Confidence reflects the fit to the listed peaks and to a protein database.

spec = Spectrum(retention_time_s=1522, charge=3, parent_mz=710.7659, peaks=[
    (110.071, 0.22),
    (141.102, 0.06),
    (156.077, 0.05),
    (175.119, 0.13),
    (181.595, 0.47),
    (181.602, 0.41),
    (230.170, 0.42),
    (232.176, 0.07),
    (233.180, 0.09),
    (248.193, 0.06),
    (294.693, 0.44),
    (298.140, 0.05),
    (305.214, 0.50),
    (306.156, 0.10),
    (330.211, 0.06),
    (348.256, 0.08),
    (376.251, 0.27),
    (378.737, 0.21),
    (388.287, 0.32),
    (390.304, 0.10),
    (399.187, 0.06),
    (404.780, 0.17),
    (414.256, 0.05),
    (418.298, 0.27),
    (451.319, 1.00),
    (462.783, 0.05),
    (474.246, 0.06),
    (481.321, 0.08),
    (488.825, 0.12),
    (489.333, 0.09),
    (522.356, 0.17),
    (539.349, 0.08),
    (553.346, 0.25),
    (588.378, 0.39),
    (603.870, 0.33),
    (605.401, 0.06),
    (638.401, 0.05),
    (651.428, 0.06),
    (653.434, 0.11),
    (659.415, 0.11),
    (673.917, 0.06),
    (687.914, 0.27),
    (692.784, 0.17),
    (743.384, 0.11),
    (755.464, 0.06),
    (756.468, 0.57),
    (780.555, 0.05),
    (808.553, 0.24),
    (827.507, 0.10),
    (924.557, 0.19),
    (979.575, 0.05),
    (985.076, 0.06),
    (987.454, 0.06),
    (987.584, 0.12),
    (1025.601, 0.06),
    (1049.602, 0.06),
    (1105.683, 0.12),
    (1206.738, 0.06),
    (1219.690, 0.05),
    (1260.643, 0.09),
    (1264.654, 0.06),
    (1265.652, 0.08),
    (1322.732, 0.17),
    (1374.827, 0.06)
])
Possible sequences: {"[TMTpro]-AK[TMTpro]PAETPAPAHK[TMTpro]": 0.99}
Modifications: a TMTpro tag on the N-terminus, a TMTpro tag on K2 and a TMTpro tag on K12
Backbone bonds with an ion: 10 of 11
Protein: Dihydrolipoyllysine-residue succinyltransferase component of 2-oxoglutarate dehydrogenase complex, mitochondrial (Dlst, Q9D2G2)
Location: 154-165
Precursor neutral mass: 2129.276 Da
Stretches of unproven order: P3-A4
Ions assigned:
451.319 y1
756.468 y4
305.214 whole tag
294.693 y2++
588.378 y2
603.870 b6++
687.914 b8++
376.251 b1
553.346 b5++
808.553 b2
110.071 imm H
378.737 y4++
924.557 y6
1322.732 y10
404.780 b2++
1105.683 b5
488.825 b4++
659.415 y3
827.507 y5
306.156 int PAH
348.256 a1
1374.827 b8
474.246 int PAPAH
1025.601 y7
330.211 y3++
1206.738 b6
399.187 int PAET
298.140 int PAE
780.555 a2
462.783 y6++
414.256 y5++

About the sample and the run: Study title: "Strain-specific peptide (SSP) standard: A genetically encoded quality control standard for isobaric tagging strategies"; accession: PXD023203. The sample material stems from Mus musculus. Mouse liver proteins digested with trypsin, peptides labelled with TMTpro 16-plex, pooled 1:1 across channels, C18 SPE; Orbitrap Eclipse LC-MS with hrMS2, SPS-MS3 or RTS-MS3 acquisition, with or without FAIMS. Digested with trypsin. Instrument: Orbitrap Eclipse (fragmentation by HCD).